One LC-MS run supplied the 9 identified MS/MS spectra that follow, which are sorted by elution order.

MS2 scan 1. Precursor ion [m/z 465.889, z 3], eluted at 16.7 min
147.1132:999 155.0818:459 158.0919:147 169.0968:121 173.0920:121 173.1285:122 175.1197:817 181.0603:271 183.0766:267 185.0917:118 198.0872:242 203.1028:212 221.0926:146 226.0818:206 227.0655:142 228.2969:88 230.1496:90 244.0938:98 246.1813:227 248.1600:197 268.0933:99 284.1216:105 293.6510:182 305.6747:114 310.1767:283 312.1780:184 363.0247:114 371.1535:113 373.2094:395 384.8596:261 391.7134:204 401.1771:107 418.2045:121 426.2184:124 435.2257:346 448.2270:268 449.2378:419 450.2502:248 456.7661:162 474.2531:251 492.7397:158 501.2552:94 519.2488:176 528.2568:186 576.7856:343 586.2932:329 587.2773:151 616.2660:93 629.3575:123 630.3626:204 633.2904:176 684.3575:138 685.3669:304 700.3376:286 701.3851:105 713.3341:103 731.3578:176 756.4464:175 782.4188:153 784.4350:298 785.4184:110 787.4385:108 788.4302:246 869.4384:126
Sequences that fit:
1. QDPADSPVHHHR | 99%
Chemical formula: C58H86N22O19 | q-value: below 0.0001
Fragment matches:
147.1132 999 n/a
155.0818 459 n/a
158.0919 147 y1-17
169.0968 121 n/a
173.0920 121 n/a
173.1285 122 n/a
175.1197 817 y1
181.0603 271 n/a
183.0766 267 n/a
185.0917 118 n/a
198.0872 242 n/a
203.1028 212 n/a
221.0926 146 n/a
226.0818 206 b2-18
227.0655 142 b2-17
228.2969 88 n/a
230.1496 90 n/a
244.0938 98 b2
246.1813 227 n/a
248.1600 197 n/a
268.0933 99 n/a
284.1216 105 int. DPA
293.6510 182 y4^2+
305.6747 114 n/a
310.1767 283 n/a
312.1780 184 y2
363.0247 114 n/a
371.1535 113 int. PADS
373.2094 395 n/a
384.8596 261 y10^3+
391.7134 204 y6^2+
401.1771 107 n/a
418.2045 121 n/a
426.2184 124 y7-18^2+
435.2257 346 y7^2+
448.2270 268 n/a
449.2378 419 y3
450.2502 248 n/a
456.7661 162 n/a
474.2531 251 n/a
492.7397 158 y8^2+
501.2552 94 n/a
519.2488 176 y9-18^2+
528.2568 186 y9^2+
576.7856 343 y10^2+
586.2932 329 y4
587.2773 151 n/a
616.2660 93 n/a
629.3575 123 n/a
630.3626 204 n/a
633.2904 176 n/a
684.3575 138 n/a
685.3669 304 y5
700.3376 286 n/a
701.3851 105 n/a
713.3341 103 n/a
731.3578 176 n/a
756.4464 175 n/a
782.4188 153 y6
784.4350 298 n/a
785.4184 110 n/a
787.4385 108 n/a
788.4302 246 n/a
869.4384 126 y7

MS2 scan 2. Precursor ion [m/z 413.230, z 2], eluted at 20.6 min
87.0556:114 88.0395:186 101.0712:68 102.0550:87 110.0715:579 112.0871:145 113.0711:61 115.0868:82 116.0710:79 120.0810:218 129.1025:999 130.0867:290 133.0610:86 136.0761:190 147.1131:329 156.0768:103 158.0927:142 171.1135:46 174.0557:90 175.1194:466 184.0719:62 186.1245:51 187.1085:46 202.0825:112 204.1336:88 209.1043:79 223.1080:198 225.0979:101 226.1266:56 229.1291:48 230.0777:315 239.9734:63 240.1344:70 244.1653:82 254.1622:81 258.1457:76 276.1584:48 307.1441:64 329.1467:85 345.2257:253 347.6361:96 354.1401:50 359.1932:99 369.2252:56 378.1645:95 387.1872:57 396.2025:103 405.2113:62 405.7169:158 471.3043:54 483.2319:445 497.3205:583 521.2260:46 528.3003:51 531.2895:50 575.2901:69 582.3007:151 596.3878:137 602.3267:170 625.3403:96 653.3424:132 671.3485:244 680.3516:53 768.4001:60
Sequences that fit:
1. NDVPRPK | 90%
Chemical formula: C35H60N12O11 | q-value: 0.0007
Fragment matches:
87.0556 114 a1
88.0395 186 immonium D
101.0712 68 n/a
102.0550 87 n/a
110.0715 579 n/a
112.0871 145 immonium R-17
113.0711 61 n/a
115.0868 82 n/a
116.0710 79 n/a
120.0810 218 n/a
129.1025 999 y1-18
130.0867 290 y1-17
133.0610 86 n/a
136.0761 190 n/a
147.1131 329 y1
156.0768 103 n/a
158.0927 142 n/a
171.1135 46 n/a
174.0557 90 n/a
175.1194 466 n/a
184.0719 62 n/a
186.1245 51 n/a
187.1085 46 n/a
202.0825 112 a2
204.1336 88 n/a
209.1043 79 n/a
223.1080 198 n/a
225.0979 101 n/a
226.1266 56 n/a
229.1291 48 n/a
230.0777 315 b2
239.9734 63 n/a
240.1344 70 n/a
244.1653 82 y2
254.1622 81 n/a
258.1457 76 n/a
276.1584 48 n/a
307.1441 64 n/a
329.1467 85 b3
345.2257 253 n/a
347.6361 96 n/a
354.1401 50 n/a
359.1932 99 n/a
369.2252 56 n/a
378.1645 95 n/a
387.1872 57 n/a
396.2025 103 n/a
405.2113 62 n/a
405.7169 158 n/a
471.3043 54 n/a
483.2319 445 n/a
497.3205 583 y4
521.2260 46 n/a
528.3003 51 n/a
531.2895 50 n/a
575.2901 69 n/a
582.3007 151 b5
596.3878 137 y5
602.3267 170 n/a
625.3403 96 n/a
653.3424 132 n/a
671.3485 244 n/a
680.3516 53 n/a
768.4001 60 n/a

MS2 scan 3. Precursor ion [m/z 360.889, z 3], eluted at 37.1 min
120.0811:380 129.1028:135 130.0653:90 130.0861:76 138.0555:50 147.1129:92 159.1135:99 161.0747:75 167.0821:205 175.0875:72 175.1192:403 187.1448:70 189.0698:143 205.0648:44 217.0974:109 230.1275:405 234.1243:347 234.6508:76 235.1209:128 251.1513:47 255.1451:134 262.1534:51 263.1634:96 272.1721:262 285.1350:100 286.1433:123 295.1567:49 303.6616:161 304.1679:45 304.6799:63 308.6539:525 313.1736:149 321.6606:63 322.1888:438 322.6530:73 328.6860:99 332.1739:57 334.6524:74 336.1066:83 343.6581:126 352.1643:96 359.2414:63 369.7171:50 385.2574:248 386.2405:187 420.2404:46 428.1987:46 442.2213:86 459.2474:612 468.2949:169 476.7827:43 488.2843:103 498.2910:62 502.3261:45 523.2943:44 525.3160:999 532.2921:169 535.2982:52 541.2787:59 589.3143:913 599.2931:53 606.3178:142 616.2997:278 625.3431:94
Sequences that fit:
1. KITLHEAIR | 90%
Chemical formula: C48H85N15O13 | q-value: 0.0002
Fragment matches:
120.0811 380 n/a
129.1028 135 n/a
130.0653 90 n/a
130.0861 76 n/a
138.0555 50 n/a
147.1129 92 n/a
159.1135 99 n/a
161.0747 75 n/a
167.0821 205 n/a
175.0875 72 n/a
175.1192 403 y1
187.1448 70 n/a
189.0698 143 n/a
205.0648 44 n/a
217.0974 109 n/a
230.1275 405 n/a
234.1243 347 n/a
234.6508 76 n/a
235.1209 128 n/a
251.1513 47 n/a
255.1451 134 n/a
262.1534 51 n/a
263.1634 96 n/a
272.1721 262 n/a
285.1350 100 n/a
286.1433 123 n/a
295.1567 49 n/a
303.6616 161 n/a
304.1679 45 y5-18^2+
304.6799 63 n/a
308.6539 525 n/a
313.1736 149 y5^2+
321.6606 63 n/a
322.1888 438 n/a
322.6530 73 n/a
328.6860 99 n/a
332.1739 57 n/a
334.6524 74 n/a
336.1066 83 n/a
343.6581 126 n/a
352.1643 96 n/a
359.2414 63 y3
369.7171 50 y6^2+
385.2574 248 n/a
386.2405 187 n/a
420.2404 46 y7^2+
428.1987 46 n/a
442.2213 86 n/a
459.2474 612 n/a
468.2949 169 n/a
476.7827 43 y8^2+
488.2843 103 y4
498.2910 62 n/a
502.3261 45 n/a
523.2943 44 n/a
525.3160 999 n/a
532.2921 169 n/a
535.2982 52 n/a
541.2787 59 n/a
589.3143 913 n/a
599.2931 53 n/a
606.3178 142 n/a
616.2997 278 n/a
625.3431 94 y5

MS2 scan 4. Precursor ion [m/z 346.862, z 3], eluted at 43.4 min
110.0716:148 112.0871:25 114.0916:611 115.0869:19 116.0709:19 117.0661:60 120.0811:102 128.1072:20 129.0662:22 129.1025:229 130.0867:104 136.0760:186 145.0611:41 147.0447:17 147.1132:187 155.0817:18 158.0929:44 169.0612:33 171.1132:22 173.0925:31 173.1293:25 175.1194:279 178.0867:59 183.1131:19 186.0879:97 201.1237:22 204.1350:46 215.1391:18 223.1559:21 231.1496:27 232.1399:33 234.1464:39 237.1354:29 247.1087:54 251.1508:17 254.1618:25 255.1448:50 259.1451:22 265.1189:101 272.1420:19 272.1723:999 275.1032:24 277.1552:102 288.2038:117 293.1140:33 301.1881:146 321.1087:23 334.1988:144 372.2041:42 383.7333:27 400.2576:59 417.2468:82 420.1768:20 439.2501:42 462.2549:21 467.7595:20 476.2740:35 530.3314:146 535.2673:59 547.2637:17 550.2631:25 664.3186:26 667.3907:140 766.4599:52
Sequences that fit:
1. SGQVHIEIR | 99%
Chemical formula: C44H75N15O14 | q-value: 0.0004
Fragment matches:
110.0716 148 immonium H
112.0871 25 immonium R-17
114.0916 611 n/a
115.0869 19 n/a
116.0709 19 n/a
117.0661 60 a2
120.0811 102 n/a
128.1072 20 n/a
129.0662 22 n/a
129.1025 229 n/a
130.0867 104 n/a
136.0760 186 n/a
145.0611 41 b2
147.0447 17 n/a
147.1132 187 n/a
155.0817 18 n/a
158.0929 44 y1-17
169.0612 33 n/a
171.1132 22 n/a
173.0925 31 n/a
173.1293 25 n/a
175.1194 279 y1
178.0867 59 n/a
183.1131 19 n/a
186.0879 97 n/a
201.1237 22 n/a
204.1350 46 n/a
215.1391 18 n/a
223.1559 21 n/a
231.1496 27 n/a
232.1399 33 n/a
234.1464 39 n/a
237.1354 29 n/a
247.1087 54 n/a
251.1508 17 n/a
254.1618 25 n/a
255.1448 50 n/a
259.1451 22 n/a
265.1189 101 n/a
272.1420 19 n/a
272.1723 999 n/a
275.1032 24 n/a
277.1552 102 n/a
288.2038 117 y2
293.1140 33 n/a
301.1881 146 n/a
321.1087 23 n/a
334.1988 144 y5^2+
372.2041 42 n/a
383.7333 27 y6^2+
400.2576 59 n/a
417.2468 82 y3
420.1768 20 n/a
439.2501 42 y7-17^2+
462.2549 21 n/a
467.7595 20 y8-17^2+
476.2740 35 y8^2+
530.3314 146 y4
535.2673 59 n/a
547.2637 17 n/a
550.2631 25 n/a
664.3186 26 n/a
667.3907 140 y5
766.4599 52 y6

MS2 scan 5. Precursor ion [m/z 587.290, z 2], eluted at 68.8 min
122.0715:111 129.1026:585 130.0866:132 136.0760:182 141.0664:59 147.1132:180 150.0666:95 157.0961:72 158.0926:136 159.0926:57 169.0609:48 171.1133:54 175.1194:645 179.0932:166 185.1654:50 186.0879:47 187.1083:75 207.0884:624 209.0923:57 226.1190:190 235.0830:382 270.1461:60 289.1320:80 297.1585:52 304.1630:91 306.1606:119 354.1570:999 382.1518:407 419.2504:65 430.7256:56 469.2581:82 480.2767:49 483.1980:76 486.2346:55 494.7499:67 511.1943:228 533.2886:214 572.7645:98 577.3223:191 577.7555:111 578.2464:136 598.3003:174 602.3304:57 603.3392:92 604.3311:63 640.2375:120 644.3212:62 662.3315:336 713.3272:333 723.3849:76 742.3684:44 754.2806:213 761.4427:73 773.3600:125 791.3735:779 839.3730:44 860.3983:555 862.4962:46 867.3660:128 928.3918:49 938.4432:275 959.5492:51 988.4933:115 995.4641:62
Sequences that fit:
1. ANKFDEFFR | 99%
Chemical formula: C55H76N14O15 | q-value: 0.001
Fragment matches:
122.0715 111 n/a
129.1026 585 n/a
130.0866 132 n/a
136.0760 182 n/a
141.0664 59 n/a
147.1132 180 n/a
150.0666 95 n/a
157.0961 72 n/a
158.0926 136 a2
159.0926 57 n/a
169.0609 48 b2-17
171.1133 54 n/a
175.1194 645 y1
179.0932 166 n/a
185.1654 50 n/a
186.0879 47 b2
187.1083 75 n/a
207.0884 624 n/a
209.0923 57 n/a
226.1190 190 n/a
235.0830 382 n/a
270.1461 60 n/a
289.1320 80 n/a
297.1585 52 b3-17
304.1630 91 n/a
306.1606 119 n/a
354.1570 999 n/a
382.1518 407 n/a
419.2504 65 n/a
430.7256 56 n/a
469.2581 82 y3
480.2767 49 n/a
483.1980 76 n/a
486.2346 55 y7-17^2+
494.7499 67 y7^2+
511.1943 228 n/a
533.2886 214 n/a
572.7645 98 n/a
577.3223 191 n/a
577.7555 111 n/a
578.2464 136 n/a
598.3003 174 y4
602.3304 57 n/a
603.3392 92 n/a
604.3311 63 n/a
640.2375 120 n/a
644.3212 62 n/a
662.3315 336 n/a
713.3272 333 y5
723.3849 76 n/a
742.3684 44 n/a
754.2806 213 n/a
761.4427 73 n/a
773.3600 125 n/a
791.3735 779 n/a
839.3730 44 n/a
860.3983 555 y6
862.4962 46 n/a
867.3660 128 n/a
928.3918 49 n/a
938.4432 275 n/a
959.5492 51 n/a
988.4933 115 y7
995.4641 62 n/a

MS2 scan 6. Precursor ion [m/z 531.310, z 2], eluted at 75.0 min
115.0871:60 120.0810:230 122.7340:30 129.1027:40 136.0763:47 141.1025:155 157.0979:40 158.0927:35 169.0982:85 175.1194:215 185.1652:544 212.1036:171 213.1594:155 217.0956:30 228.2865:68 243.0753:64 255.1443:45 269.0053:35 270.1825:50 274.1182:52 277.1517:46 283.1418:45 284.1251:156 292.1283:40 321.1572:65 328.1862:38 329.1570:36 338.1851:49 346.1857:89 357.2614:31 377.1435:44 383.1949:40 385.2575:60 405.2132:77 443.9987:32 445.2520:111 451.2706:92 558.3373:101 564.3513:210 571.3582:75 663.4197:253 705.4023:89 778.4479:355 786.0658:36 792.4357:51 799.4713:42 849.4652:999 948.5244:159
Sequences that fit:
1. IVGSFLVGNR | 99%
Chemical formula: C48H80N14O13 | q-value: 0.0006
Fragment matches:
115.0871 60 n/a
120.0810 230 immonium F
122.7340 30 n/a
129.1027 40 int. VG-28
136.0763 47 n/a
141.1025 155 n/a
157.0979 40 int. VG
158.0927 35 y1-17
169.0982 85 n/a
175.1194 215 y1
185.1652 544 a2
212.1036 171 n/a
213.1594 155 b2
217.0956 30 n/a
228.2865 68 n/a
243.0753 64 n/a
255.1443 45 n/a
269.0053 35 n/a
270.1825 50 b3
274.1182 52 int. GSF-18
277.1517 46 n/a
283.1418 45 n/a
284.1251 156 n/a
292.1283 40 int. GSF
321.1572 65 n/a
328.1862 38 n/a
329.1570 36 y3-17
338.1851 49 n/a
346.1857 89 y3
357.2614 31 n/a
377.1435 44 n/a
383.1949 40 n/a
385.2575 60 n/a
405.2132 77 int. GSFL
443.9987 32 n/a
445.2520 111 y4
451.2706 92 n/a
558.3373 101 y5
564.3513 210 n/a
571.3582 75 n/a
663.4197 253 n/a
705.4023 89 y6
778.4479 355 n/a
786.0658 36 n/a
792.4357 51 y7
799.4713 42 n/a
849.4652 999 y8
948.5244 159 y9
Likely also present: GGPADVILYR [z=2] - b3 212.1036, b4 283.1418, y2 338.1851, y3 451.2706, y4 564.3513, y5 663.4197, y6 778.4479

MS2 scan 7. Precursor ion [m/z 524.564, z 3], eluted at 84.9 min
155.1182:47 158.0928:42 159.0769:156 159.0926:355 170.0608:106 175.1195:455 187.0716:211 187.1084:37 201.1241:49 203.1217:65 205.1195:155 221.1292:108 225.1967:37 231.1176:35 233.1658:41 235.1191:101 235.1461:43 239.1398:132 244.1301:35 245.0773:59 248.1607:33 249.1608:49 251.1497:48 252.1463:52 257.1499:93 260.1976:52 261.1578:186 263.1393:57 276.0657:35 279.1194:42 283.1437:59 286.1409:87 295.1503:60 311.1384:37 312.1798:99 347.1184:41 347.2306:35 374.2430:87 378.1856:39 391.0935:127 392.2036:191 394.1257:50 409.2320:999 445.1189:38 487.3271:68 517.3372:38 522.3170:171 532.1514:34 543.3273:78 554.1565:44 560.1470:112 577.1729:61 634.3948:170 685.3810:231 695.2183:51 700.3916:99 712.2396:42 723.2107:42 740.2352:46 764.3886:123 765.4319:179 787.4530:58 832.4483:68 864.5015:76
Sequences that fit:
1. WC[+57.0215]DDYFYIPHR | 99%
Chemical formula: C74H94N18O19S | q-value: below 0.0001
Fragment matches:
155.1182 47 n/a
158.0928 42 y1-17
159.0769 156 n/a
159.0926 355 immonium W
170.0608 106 n/a
175.1195 455 y1
187.0716 211 n/a
187.1084 37 n/a
201.1241 49 n/a
203.1217 65 n/a
205.1195 155 y3^2+
221.1292 108 n/a
225.1967 37 n/a
231.1176 35 n/a
233.1658 41 n/a
235.1191 101 int. PH
235.1461 43 n/a
239.1398 132 n/a
244.1301 35 n/a
245.0773 59 n/a
248.1607 33 n/a
249.1608 49 n/a
251.1497 48 n/a
252.1463 52 n/a
257.1499 93 n/a
260.1976 52 n/a
261.1578 186 n/a
263.1393 57 n/a
276.0657 35 int. C[+57.0215]D
279.1194 42 n/a
283.1437 59 int. YF-28
286.1409 87 n/a
295.1503 60 y2-17
311.1384 37 int. YF
312.1798 99 y2
347.1184 41 b2
347.2306 35 n/a
374.2430 87 n/a
378.1856 39 n/a
391.0935 127 int. C[+57.0215]DD
392.2036 191 y3-17
394.1257 50 int. DDY
409.2320 999 y3
445.1189 38 n/a
487.3271 68 n/a
517.3372 38 n/a
522.3170 171 y4
532.1514 34 n/a
543.3273 78 n/a
554.1565 44 int. C[+57.0215]DDY
560.1470 112 n/a
577.1729 61 b4
634.3948 170 n/a
685.3810 231 y5
695.2183 51 n/a
700.3916 99 n/a
712.2396 42 a5
723.2107 42 n/a
740.2352 46 b5
764.3886 123 n/a
765.4319 179 n/a
787.4530 58 n/a
832.4483 68 y6
864.5015 76 n/a

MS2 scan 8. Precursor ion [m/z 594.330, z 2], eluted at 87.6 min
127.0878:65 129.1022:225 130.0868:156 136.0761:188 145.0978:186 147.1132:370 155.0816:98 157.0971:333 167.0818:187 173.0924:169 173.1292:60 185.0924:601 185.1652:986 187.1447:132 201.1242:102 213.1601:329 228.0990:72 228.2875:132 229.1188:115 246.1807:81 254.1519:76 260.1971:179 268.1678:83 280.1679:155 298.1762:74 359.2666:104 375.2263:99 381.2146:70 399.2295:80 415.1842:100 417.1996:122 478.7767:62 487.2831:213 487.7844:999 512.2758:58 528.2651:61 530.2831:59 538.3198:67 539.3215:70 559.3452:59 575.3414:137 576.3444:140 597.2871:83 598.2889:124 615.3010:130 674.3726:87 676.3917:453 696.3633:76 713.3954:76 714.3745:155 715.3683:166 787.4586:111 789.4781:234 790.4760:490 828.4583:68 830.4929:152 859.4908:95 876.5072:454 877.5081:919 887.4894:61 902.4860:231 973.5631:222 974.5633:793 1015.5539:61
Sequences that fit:
1. ATLDLDAIEVK | 90%
Chemical formula: C52H90N12O19 | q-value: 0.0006
Fragment matches:
127.0878 65 n/a
129.1022 225 y1-18
130.0868 156 y1-17
136.0761 188 n/a
145.0978 186 a2
147.1132 370 y1
155.0816 98 b2-18
157.0971 333 n/a
167.0818 187 n/a
173.0924 169 b2
173.1292 60 n/a
185.0924 601 n/a
185.1652 986 n/a
187.1447 132 n/a
201.1242 102 n/a
213.1601 329 n/a
228.0990 72 n/a
228.2875 132 n/a
229.1188 115 n/a
246.1807 81 y2
254.1519 76 n/a
260.1971 179 n/a
268.1678 83 b3-18
280.1679 155 n/a
298.1762 74 n/a
359.2666 104 n/a
375.2263 99 y3
381.2146 70 n/a
399.2295 80 n/a
415.1842 100 n/a
417.1996 122 n/a
478.7767 62 n/a
487.2831 213 n/a
487.7844 999 n/a
512.2758 58 n/a
528.2651 61 n/a
530.2831 59 n/a
538.3198 67 n/a
539.3215 70 n/a
559.3452 59 y5
575.3414 137 n/a
576.3444 140 n/a
597.2871 83 n/a
598.2889 124 n/a
615.3010 130 n/a
674.3726 87 y6
676.3917 453 n/a
696.3633 76 n/a
713.3954 76 n/a
714.3745 155 n/a
715.3683 166 n/a
787.4586 111 y7
789.4781 234 n/a
790.4760 490 n/a
828.4583 68 n/a
830.4929 152 n/a
859.4908 95 n/a
876.5072 454 n/a
877.5081 919 n/a
887.4894 61 n/a
902.4860 231 y8
973.5631 222 n/a
974.5633 793 n/a
1015.5539 61 n/a
Likely also present: VLPSITSEVLK [z=2] - b2 213.1601, y2 260.1971, y3 359.2666, y5 575.3414, y6 676.3917, y7 789.4781, y8 876.5072, y9 973.5631

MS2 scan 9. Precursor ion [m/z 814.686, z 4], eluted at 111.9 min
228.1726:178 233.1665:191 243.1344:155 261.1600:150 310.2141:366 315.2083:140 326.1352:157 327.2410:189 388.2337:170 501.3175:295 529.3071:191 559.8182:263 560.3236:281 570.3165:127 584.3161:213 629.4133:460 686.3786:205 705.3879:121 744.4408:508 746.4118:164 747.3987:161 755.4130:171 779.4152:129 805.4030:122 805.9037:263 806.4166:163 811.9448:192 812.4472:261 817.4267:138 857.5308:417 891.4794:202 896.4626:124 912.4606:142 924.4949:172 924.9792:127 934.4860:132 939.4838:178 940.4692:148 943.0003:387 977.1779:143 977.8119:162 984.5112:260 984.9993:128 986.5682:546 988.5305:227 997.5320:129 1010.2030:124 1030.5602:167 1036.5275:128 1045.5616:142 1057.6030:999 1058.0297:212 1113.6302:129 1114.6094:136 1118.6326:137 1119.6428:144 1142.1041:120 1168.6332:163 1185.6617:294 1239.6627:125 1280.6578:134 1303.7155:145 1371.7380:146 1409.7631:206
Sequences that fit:
1. KVVLEEFQGHLQTLFDWQAELDKLNVR | 99%
Chemical formula: C149H231N39O43 | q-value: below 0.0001
Fragment matches:
228.1726 178 b2
233.1665 191 int. LF-28
243.1344 155 int. LE
261.1600 150 int. LF
310.2141 366 b3-17
315.2083 140 y5^2+
326.1352 157 n/a
327.2410 189 b3
388.2337 170 y3
501.3175 295 y4
529.3071 191 y9^2+
559.8182 263 n/a
560.3236 281 n/a
570.3165 127 n/a
584.3161 213 b10^2+
629.4133 460 y5
686.3786 205 y11^2+
705.3879 121 n/a
744.4408 508 y6
746.4118 164 b13-18^2+
747.3987 161 n/a
755.4130 171 b13^2+
779.4152 129 n/a
805.4030 122 n/a
805.9037 263 n/a
806.4166 163 n/a
811.9448 192 b14^2+
812.4472 261 b14^2+ isotope
817.4267 138 y13^2+
857.5308 417 y7
891.4794 202 n/a
896.4626 124 y22^3+
912.4606 142 n/a
924.4949 172 y15^2+
924.9792 127 n/a
934.4860 132 b16-17^2+
939.4838 178 y23^3+
940.4692 148 n/a
943.0003 387 b16^2+
977.1779 143 y24^3+
977.8119 162 n/a
984.5112 260 n/a
984.9993 128 n/a
986.5682 546 y8
988.5305 227 y16^2+
997.5320 129 n/a
1010.2030 124 y25^3+
1030.5602 167 b9
1036.5275 128 n/a
1045.5616 142 n/a
1057.6030 999 y9
1058.0297 212 n/a
1113.6302 129 n/a
1114.6094 136 n/a
1118.6326 137 n/a
1119.6428 144 n/a
1142.1041 120 y19^2+
1168.6332 163 y10-17
1185.6617 294 y10
1239.6627 125 n/a
1280.6578 134 n/a
1303.7155 145 n/a
1371.7380 146 y11
1409.7631 206 n/a

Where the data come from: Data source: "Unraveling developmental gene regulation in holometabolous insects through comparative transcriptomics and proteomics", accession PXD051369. The sample is from Bombyx mori. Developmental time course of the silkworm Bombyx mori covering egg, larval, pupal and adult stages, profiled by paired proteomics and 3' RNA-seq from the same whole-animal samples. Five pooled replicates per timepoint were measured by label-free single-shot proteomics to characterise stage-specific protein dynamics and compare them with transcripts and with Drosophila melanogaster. Conditions of this sample: material: whole animal; time: pupa, day 3 post-pupation; stage: pupa. The protease here was trypsin. How were the spectra acquired? On Orbitrap Exploris 480, using HCD.